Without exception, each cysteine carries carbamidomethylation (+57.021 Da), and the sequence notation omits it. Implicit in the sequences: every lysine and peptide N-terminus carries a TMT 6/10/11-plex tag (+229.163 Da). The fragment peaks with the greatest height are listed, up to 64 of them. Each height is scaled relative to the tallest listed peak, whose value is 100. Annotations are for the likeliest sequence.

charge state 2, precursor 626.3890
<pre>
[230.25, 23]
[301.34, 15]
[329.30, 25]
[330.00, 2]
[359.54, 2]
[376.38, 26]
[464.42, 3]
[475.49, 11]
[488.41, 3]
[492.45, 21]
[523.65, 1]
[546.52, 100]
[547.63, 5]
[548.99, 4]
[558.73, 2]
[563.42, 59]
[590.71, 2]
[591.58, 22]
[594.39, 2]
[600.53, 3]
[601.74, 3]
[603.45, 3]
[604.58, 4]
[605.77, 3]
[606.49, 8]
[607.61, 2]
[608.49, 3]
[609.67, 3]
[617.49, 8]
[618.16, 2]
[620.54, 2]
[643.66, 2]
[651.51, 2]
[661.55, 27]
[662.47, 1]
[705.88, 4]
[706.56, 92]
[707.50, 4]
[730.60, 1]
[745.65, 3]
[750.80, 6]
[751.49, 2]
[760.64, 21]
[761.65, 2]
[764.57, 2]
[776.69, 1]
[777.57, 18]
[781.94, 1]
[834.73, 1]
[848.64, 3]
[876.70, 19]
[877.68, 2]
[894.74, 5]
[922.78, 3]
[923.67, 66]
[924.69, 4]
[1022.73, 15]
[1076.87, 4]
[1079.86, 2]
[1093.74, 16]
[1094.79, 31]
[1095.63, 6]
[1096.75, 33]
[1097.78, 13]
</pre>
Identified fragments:
301.34: a1
329.30: b1
376.38: y1
464.42: a2
475.49: y2
492.45: b2
546.52: y3
547.63: y3 13C
563.42: a3
591.58: b3
617.49: precursor-H2O++
661.55: y4
662.47: y4 13C
706.56: b4
707.50: b4 13C
760.64: y5
761.65: y5 13C
777.57: b5
848.64: a6
876.70: b6
877.68: b6 13C
923.67: y6
924.69: y6 13C
Match: VYVDAVK
Assignment confidence: 99%
Molecular formula: C53[13C]8H100N10[15N]2O15
Precursor mass error: -0.5 ppm
Taxon: Mus musculus
Observed mass: 1250.763 Da

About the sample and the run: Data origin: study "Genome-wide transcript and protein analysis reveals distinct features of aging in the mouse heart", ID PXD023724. The sample was prepared from Mus musculus. Sample conditions: strain: Diversity Outbred; material: heart; mixed in run: 10 mice of ages 6, 12 and 18 months, both sexes. Protease for the digest: trypsin. These are CID spectra acquired on Orbitrap Fusion. Fragment m/z values are accurate only to about 0.5.